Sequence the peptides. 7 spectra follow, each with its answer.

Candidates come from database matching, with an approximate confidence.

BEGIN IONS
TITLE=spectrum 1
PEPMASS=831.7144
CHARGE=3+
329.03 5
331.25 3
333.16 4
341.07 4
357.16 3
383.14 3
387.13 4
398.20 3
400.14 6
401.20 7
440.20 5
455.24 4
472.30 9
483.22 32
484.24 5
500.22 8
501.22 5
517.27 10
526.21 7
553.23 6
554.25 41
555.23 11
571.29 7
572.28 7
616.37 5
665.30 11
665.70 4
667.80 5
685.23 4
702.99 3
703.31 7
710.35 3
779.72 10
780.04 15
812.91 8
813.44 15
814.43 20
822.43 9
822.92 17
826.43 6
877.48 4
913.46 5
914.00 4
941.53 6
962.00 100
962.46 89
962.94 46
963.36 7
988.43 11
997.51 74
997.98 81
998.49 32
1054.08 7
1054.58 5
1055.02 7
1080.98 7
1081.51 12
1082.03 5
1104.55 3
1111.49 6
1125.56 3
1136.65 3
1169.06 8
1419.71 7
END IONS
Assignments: y3 333.16; b4 387.13; a5 472.30; b5 500.22; b6-H2O 553.23; b6 571.29; y19 3+ 665.30; y22 3+ 780.04; y17 2+ 913.46; y18 2+ 962.00; y10 988.43; y19 2+ 997.51; y20 2+ 1054.08; b21 2+ 1080.98; y21 2+ 1111.49; y11 1125.56; y22 2+ 1169.06
Best hit: GVDDIAPSDTLFHHPDAGEADTGR (strong)

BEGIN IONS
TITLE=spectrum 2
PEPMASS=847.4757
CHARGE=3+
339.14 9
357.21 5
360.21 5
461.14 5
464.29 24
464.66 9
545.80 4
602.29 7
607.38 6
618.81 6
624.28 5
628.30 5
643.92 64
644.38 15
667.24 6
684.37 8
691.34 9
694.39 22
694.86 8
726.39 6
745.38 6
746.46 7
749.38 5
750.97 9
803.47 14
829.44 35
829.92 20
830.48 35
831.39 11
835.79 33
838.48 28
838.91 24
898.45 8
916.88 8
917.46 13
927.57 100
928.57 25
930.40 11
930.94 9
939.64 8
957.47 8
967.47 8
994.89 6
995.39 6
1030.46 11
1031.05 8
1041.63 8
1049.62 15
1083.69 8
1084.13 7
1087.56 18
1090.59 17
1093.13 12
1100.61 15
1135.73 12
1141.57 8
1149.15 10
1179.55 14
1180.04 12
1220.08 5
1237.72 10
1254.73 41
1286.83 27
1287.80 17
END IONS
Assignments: b4-H2O 339.14; b4 357.21; y8 2+ 464.29; y9 2+ 545.80; y11 2+ 643.92; y12 2+ 694.39; y13 2+ 750.97; y7 830.48; y7 isotope 831.39; y8 927.57; y8 isotope 928.57; b10 939.64; y20-H2O 2+ 1083.69; y9 1090.59; b13 1254.73; y11 1286.83; y11 isotope 1287.80
Best hit: ALTAPGDTVLTLTPVYPPFLQAVR (strong)

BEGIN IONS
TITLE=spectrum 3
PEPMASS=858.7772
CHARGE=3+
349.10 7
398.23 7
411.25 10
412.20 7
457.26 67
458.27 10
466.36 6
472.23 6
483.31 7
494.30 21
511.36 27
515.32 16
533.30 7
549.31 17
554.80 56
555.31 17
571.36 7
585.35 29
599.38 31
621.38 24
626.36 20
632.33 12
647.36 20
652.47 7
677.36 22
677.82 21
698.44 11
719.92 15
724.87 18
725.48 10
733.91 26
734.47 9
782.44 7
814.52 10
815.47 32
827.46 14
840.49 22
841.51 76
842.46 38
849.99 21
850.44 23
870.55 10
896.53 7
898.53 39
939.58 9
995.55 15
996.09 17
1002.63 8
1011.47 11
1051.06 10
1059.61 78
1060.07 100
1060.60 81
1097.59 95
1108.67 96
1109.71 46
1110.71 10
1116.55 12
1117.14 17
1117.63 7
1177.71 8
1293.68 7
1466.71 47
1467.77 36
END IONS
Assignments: y4 457.26; y4 isotope 458.27; y10 2+ 554.80; b6 571.36; y5 585.35; b13 2+ 677.36; y6 698.44; b14-H2O 2+ 724.87; b14 2+ 733.91; y7 827.46; b9-H2O 840.49; y15-H2O 2+ 849.99; y8 898.53; b19 2+ 995.55; y18 2+ 1002.63; y9 1011.47; b20 2+ 1059.61; y10 1108.67; y10 isotope 1109.71; y20 2+ 1116.55; b14 1466.71; b14 isotope 1467.77
Best hit: SAALLDETGQTHEIPIAELQPGQR (strong)

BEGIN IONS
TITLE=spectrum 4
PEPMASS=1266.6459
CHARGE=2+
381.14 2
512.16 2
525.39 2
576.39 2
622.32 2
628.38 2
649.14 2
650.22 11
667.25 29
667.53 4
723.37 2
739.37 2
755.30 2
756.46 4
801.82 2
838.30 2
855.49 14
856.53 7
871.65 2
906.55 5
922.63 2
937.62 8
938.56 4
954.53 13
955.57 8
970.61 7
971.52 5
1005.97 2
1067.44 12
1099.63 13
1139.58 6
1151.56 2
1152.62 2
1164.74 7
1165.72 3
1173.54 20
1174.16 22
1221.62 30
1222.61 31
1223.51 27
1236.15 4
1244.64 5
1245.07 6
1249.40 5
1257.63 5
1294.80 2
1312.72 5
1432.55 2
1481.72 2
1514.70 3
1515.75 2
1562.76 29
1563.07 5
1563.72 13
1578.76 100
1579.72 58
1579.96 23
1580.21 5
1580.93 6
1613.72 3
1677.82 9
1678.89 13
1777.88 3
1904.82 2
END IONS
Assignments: y6 576.39; b6 628.38; y7 723.37; b7-NH3 739.37; b7 756.46; b8 855.49; b8 isotope 856.53; y9 922.63; b9-NH3 937.62; b9-NH3 isotope 938.56; b9 954.53; b9 isotope 955.57; b11 1164.74; b11 isotope 1165.72; y12 1221.62; precursor-H2O 2+ 1257.63; y14 1481.72; y15 1578.76; y15 isotope 1579.72; y16 1677.82
Best hit: VNLVMAQVVPLM(+15.99)PSDQAFASGVDK (strong)

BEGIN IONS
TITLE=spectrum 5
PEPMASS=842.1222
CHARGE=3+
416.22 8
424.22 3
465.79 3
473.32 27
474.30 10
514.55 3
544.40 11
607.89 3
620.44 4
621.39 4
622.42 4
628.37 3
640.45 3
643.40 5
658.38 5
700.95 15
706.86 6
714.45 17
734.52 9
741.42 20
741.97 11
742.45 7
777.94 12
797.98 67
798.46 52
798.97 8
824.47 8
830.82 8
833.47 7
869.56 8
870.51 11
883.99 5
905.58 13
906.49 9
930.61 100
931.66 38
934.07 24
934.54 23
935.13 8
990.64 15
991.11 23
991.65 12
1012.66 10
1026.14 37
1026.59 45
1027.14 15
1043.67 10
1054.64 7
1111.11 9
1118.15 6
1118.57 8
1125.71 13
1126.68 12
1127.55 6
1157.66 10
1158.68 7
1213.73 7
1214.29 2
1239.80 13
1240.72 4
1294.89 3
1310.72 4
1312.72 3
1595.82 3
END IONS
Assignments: y8 2+ 465.79; y16 3+ 607.89; b11 2+ 620.44; y11 2+ 643.40; y6 734.52; b13 2+ 741.42; b14 2+ 797.98; b7-NH3 824.47; y7 833.47; y8 930.61; y8 isotope 931.66; b18 2+ 1026.14; y9 1043.67; b20 2+ 1118.15; y10 1157.66; y10 isotope 1158.68; b11 1239.80; b11 isotope 1240.72
Best hit: AYDQLLHDVAIQNLPVLFAIDR (strong)

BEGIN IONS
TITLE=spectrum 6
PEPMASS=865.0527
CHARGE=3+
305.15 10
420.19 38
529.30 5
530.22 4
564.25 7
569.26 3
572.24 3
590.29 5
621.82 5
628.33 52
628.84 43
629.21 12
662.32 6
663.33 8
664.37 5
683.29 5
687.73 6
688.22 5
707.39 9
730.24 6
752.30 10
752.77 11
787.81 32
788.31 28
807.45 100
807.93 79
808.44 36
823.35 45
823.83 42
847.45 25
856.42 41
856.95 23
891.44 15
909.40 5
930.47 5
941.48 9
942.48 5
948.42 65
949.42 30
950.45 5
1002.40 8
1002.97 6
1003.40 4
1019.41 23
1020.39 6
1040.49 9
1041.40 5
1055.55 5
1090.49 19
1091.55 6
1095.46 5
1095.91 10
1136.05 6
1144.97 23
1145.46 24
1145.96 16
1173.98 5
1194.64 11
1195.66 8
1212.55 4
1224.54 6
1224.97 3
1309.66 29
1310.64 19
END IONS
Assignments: y3 305.15; y6-H2O 572.24; y6 590.29; b6 663.33; b14 2+ 687.73; b15 2+ 752.77; b16 2+ 787.81; b17 2+ 823.35; y8 891.44; b19 2+ 909.40; y9 948.42; y9 isotope 949.42; y10 1019.41; y10 isotope 1020.39; y11 1090.49; y11 isotope 1091.55; b22 2+ 1095.91; b23-H2O 2+ 1136.05; b23 2+ 1145.46
Best hit: DEPHPSAPSQDAAAEAAGDWDAVGTK (strong)

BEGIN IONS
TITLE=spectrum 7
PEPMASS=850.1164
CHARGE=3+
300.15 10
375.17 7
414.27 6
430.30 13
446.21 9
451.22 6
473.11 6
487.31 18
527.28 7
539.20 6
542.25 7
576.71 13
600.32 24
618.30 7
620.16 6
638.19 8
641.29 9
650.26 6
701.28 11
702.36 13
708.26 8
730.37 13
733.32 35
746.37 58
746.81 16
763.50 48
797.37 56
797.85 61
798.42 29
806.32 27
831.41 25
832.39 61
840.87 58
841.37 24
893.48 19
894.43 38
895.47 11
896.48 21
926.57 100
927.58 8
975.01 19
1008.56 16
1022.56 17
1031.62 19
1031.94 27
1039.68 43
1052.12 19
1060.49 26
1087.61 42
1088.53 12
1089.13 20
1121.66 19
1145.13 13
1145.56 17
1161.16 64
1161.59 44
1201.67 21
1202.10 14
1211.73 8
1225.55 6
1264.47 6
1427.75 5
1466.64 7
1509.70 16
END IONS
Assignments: b3 375.17; y4 430.30; b4 446.21; y5 487.31; b6-H2O or y6 600.32; b6 618.30; b15-H2O 2+ 746.37; y7 763.50; b17 2+ 893.48; b8 894.43; b8 isotope 895.47; y8 926.57; y8 isotope 927.58; b18 2+ 975.01; b10 1008.56; b19-H2O 2+ or y9-NH3 1022.56; b19 2+ 1031.94; y9 1039.68; y20 2+ 1052.12; b20 2+ 1060.49; y21 2+ 1087.61; b11 1121.66; b22 2+ 1145.56; y22 2+ 1161.16; b23 2+ 1201.67; y11 1211.73; y13 1427.75; b15 1509.70
Best hit: NLFAGDLYGGLSETALYYIGGIIK (very strong)

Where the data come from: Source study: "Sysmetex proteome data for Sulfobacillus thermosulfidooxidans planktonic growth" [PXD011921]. Part of a biomining project studying planktonic and biofilm cells of acidophilic bacteria during bioleaching of chalcopyrite, with single and mixed species cultures and different inoculation orders. This dataset covers the proteome of planktonic Sulfobacillus thermosulfidooxidans cells. Acetone-precipitated cell pellets dissolved in urea/thiourea, reduced (DTT), alkylated (iodoacetamide), digested with Lys-C then trypsin, STAGE tips; nanoACQUITY UPLC HSS T3 column, 180 min gradient, LTQ Orbitrap Elite positive mode, CID ion trap MS/MS. Sample details: organism: Sulfobacillus thermosulfidooxidans; strain: DSM 9293; genome: GCF_900176145.1; material: planktonic cells. Digestion protease: trypsin. Acquired on LTQ Orbitrap Elite. Fragments were measured at unit resolution, so match them within 0.5 m/z.